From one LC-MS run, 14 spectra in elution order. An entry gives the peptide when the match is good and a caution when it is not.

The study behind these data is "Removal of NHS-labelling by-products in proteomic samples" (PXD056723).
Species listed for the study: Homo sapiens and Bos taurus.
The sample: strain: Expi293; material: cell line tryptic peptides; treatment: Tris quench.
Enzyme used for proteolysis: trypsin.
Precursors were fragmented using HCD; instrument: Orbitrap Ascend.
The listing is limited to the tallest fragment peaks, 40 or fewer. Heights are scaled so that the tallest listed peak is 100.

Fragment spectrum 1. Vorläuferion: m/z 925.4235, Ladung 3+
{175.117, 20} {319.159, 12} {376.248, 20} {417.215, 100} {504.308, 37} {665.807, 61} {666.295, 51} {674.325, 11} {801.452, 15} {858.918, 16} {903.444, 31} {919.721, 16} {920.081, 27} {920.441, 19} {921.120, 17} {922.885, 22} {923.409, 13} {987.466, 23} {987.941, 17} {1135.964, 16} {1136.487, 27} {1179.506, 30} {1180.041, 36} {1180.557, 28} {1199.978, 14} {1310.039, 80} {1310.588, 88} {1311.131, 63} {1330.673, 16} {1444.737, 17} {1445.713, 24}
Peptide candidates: {"(+304.21)-AGAPAEEGAEAADNQREEAADNQR": "strong"}
Chemical formula: C104[13C]7H177N35[15N]2O46
Theoretical neutral mass: 2773.2824 Da
Share of listed intensity explained: 27%
From protein: Coiled-coil domain-containing protein 8 (CCDC8, Q9H0W5)
Identified fragments: 175.117: y_1+, 376.248: b_1+, 417.215: y_3+, 504.308: b_3+, 665.807: y_11++, 674.325: y_6+, 801.452: b_6+

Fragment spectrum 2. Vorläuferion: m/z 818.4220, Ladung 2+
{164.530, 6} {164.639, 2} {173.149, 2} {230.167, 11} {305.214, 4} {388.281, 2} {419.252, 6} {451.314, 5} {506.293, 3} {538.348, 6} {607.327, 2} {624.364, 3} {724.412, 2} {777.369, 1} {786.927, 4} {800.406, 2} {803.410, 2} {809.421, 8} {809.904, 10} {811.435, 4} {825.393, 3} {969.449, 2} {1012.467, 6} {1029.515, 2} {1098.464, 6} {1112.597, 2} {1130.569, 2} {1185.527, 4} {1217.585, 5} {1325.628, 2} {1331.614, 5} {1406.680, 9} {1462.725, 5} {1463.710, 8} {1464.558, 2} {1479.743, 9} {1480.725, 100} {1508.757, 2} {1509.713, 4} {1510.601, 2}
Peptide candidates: {"(+304.21)-NSATGM(+15.99)ESSK(+304.21)": "strong"}
Chemical formula: C54[13C]14H116N14[15N]4O25S
Theoretical neutral mass: 1634.8431 Da
Share of listed intensity explained: 20%
From protein: Pregnancy-specific beta-1-glycoprotein 3 (PSG3, Q16557)
Identified fragments: 305.214: whole tag, 419.252: b_1+, 451.314: y_1+, 506.293: b_2+, 538.348: y_2+, 809.421: parent-H2O++, 809.904: parent-NH3++, 1130.569: y_8+, 1185.527: b_9+, 1217.585: y_9+

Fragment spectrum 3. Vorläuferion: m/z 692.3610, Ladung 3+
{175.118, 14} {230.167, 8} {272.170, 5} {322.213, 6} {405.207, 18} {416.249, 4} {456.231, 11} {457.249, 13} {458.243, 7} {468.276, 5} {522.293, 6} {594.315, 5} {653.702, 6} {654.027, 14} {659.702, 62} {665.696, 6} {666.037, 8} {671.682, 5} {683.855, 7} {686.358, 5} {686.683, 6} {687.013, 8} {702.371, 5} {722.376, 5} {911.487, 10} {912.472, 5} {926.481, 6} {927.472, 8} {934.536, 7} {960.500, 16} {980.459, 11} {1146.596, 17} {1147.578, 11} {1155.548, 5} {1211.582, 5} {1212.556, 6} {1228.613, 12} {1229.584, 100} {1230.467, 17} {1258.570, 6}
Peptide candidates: {"(+304.21)-TPRSTSTTPAC(+57.02)C(+57.02)K(+304.21)": "weak", "(+304.21)-YFYTAVSRPDLGEPR": "very weak"}
Identified fragments (first sequence): 594.315: y_2-NH3+, 686.358: parent-H2O+++, 686.683: parent-NH3+++, 687.013: parent-NH3+++ iso1, 934.536: b_6+, 1211.582: y_8-NH3+, 1228.613: y_8+

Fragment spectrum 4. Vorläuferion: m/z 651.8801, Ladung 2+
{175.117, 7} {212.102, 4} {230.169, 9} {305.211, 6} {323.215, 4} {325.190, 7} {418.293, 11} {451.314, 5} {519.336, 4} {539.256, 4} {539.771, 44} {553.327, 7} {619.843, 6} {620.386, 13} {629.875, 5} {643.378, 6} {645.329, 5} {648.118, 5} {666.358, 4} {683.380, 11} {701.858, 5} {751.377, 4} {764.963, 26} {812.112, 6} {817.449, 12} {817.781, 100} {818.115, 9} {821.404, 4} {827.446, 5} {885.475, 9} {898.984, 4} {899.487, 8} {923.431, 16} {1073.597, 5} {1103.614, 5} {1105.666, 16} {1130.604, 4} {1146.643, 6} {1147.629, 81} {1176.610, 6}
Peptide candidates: {"(+304.21)-LTTPPVNTR": "very weak"}
Identified fragments: 175.117: y_1+, 305.211: whole tag, 418.293: b_1+, 519.336: b_2+, 620.386: b_3+, 643.378: parent-NH3++, 666.358: y_6-NH3+, 683.380: y_6+, 885.475: y_8+

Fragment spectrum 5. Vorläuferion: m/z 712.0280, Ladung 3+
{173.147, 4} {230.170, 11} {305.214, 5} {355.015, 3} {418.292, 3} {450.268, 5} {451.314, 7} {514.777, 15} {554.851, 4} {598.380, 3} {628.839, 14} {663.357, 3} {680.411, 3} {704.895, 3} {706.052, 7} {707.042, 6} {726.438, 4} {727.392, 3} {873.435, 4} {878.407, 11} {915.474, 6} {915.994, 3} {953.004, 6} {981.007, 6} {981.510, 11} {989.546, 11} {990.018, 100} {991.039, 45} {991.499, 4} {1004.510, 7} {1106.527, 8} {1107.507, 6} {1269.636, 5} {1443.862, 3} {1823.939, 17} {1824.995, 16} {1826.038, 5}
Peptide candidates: none found

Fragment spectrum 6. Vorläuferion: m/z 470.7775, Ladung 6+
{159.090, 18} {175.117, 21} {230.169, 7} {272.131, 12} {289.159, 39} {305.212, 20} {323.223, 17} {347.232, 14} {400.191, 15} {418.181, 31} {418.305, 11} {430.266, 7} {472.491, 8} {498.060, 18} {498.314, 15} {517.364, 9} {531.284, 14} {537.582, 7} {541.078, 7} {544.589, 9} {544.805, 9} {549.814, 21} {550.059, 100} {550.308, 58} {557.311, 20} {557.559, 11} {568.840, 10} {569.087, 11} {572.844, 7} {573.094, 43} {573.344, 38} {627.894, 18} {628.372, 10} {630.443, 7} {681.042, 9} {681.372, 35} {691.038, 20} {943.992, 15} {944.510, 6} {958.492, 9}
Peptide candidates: no reliable match

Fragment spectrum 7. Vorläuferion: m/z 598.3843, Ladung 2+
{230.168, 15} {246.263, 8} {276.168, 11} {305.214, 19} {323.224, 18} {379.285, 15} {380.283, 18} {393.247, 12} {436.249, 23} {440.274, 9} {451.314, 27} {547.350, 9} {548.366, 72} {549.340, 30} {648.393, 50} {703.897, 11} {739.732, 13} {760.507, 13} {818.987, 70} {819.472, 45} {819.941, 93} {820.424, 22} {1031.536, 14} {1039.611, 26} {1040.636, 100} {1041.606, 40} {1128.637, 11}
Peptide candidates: no peptide assigned

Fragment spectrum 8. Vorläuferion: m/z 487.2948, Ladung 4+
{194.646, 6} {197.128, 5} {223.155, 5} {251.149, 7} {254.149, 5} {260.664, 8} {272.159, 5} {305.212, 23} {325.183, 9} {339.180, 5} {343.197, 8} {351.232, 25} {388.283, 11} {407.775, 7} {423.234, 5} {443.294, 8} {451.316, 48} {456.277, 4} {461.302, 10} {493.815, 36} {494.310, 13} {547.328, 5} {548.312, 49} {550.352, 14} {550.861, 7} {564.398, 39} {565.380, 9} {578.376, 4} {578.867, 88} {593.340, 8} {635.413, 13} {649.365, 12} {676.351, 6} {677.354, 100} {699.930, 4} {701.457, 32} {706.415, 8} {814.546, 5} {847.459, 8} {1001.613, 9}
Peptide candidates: {"(+304.21)-GWEERTK(+304.21)K(+304.21)": "very weak"}
Identified fragments: 305.212: whole tag, 451.316: y_1+, 548.312: b_2+, 635.413: y_5++, 649.365: a_3+, 677.354: b_3+, 699.930: y_6++

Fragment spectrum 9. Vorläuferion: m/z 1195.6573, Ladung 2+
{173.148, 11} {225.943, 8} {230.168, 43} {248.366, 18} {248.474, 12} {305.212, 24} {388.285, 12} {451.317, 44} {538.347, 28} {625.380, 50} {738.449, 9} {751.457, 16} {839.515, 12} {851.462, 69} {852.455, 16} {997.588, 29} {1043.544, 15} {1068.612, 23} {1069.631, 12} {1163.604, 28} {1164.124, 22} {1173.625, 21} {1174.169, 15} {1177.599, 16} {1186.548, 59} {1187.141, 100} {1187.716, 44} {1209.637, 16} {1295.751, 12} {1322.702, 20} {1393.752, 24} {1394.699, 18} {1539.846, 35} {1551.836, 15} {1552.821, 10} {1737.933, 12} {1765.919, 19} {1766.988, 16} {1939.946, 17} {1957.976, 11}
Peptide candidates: {"(+304.21)-FRQDLMNIAGTTLSSK(+304.21)": "very strong"}
Chemical formula: C92[13C]14H178N24[15N]4O31S
Theoretical neutral mass: 2389.3285 Da
Share of listed intensity explained: 54%
Identified fragments: 305.212: whole tag, 451.317: y_1+, 538.347: y_2+, 625.380: y_3+, 738.449: y_4+, 839.515: y_5+, 851.462: b_4+, 997.588: y_7+, 1068.612: y_8+, 1187.141: parent-NH3++, 1209.637: b_7+, 1295.751: y_10+, 1322.702: b_8+, 1393.752: b_9+, 1539.846: y_12+, 1551.836: b_11+, 1765.919: y_14-NH3+

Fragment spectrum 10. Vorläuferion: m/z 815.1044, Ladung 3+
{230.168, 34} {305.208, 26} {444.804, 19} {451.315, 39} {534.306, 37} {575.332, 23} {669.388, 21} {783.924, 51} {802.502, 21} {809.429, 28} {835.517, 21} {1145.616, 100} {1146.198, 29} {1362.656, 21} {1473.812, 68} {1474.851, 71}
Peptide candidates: unassigned

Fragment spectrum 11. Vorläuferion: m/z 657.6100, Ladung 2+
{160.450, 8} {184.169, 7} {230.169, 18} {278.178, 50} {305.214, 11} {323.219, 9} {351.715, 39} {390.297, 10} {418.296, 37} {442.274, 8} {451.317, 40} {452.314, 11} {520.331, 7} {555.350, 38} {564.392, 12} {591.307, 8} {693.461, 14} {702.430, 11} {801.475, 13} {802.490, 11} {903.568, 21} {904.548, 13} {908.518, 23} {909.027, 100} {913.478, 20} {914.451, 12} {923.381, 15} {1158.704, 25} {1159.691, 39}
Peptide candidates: no confident match

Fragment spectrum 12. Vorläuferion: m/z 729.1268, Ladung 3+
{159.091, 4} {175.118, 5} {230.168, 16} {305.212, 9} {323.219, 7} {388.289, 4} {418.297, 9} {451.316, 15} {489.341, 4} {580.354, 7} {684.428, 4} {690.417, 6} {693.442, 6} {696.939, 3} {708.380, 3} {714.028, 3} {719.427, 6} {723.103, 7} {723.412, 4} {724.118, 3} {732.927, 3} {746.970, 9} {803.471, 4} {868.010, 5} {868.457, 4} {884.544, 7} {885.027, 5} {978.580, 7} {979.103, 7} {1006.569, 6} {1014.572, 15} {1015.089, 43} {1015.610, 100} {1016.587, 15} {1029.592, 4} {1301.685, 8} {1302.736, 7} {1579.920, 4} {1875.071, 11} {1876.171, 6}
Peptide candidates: {"(+304.21)-IASLEK(+304.21)ELLEK(+304.21)": "moderate"}
Identified fragments: 305.212: whole tag, 418.297: b_1+, 451.316: y_1+, 489.341: b_2+, 580.354: y_2+, 684.428: y_6++, 690.417: b_7++, 693.442: y_3+, 723.103: parent-H2O+++, 746.970: b_8++, 868.010: b_10++, 884.544: y_10++

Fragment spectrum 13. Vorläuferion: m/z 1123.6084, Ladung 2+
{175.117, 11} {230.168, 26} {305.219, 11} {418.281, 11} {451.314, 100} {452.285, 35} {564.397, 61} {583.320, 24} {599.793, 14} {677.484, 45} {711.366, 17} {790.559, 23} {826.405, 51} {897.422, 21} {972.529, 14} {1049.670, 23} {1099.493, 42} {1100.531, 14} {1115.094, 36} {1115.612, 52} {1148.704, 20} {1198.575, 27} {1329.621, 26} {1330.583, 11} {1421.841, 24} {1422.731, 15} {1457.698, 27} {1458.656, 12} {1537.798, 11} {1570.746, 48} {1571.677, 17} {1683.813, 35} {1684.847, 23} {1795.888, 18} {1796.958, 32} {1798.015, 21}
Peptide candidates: {"(+304.21)-FMQDASNVMQLLLK(+304.21)": "strong"}
Chemical formula: C88[13C]14H170N20[15N]4O27S2
Theoretical neutral mass: 2245.2460 Da
Share of listed intensity explained: 42%
From protein: Ran-binding protein 6 (RANBP6, O60518)
Identified fragments: 451.314: y_1+, 452.285: b_1+, 564.397: y_2+, 583.320: b_2+, 677.484: y_3+, 711.366: b_3+, 790.559: y_4+, 826.405: b_4+, 1049.670: y_6+, 1115.094: parent-NH3++

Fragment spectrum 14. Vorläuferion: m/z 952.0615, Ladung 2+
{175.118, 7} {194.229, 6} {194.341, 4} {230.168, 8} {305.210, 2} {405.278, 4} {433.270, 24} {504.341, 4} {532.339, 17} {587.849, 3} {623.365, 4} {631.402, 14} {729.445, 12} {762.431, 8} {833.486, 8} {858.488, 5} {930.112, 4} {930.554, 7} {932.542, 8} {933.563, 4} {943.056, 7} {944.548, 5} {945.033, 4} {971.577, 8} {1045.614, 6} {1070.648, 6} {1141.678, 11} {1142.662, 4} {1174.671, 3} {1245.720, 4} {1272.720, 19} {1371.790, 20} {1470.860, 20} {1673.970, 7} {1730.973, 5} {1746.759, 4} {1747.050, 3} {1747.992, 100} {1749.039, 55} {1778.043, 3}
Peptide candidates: {"(+304.21)-QVVMAVLEALTGVLR": "very strong"}
Chemical formula: C79[13C]7H152N20[15N]2O23S
Theoretical neutral mass: 1902.1297 Da
Share of listed intensity explained: 48%
From protein: Importin-4 (IPO4, Q8TEX9)
Identified fragments: 175.118: y_1+, 305.210: whole tag, 405.278: a_1+, 433.270: b_1+, 504.341: a_2+, 532.339: b_2+, 631.402: b_3+, 729.445: y_7+, 762.431: b_4+, 833.486: b_5+, 858.488: y_8+, 932.542: b_6+, 943.056: parent-H2O++, 971.577: y_9+, 1045.614: b_7+, 1070.648: y_10+, 1141.678: y_11+, 1174.671: b_8+, 1245.720: b_9+, 1272.720: y_12+, 1371.790: y_13+, 1470.860: y_14+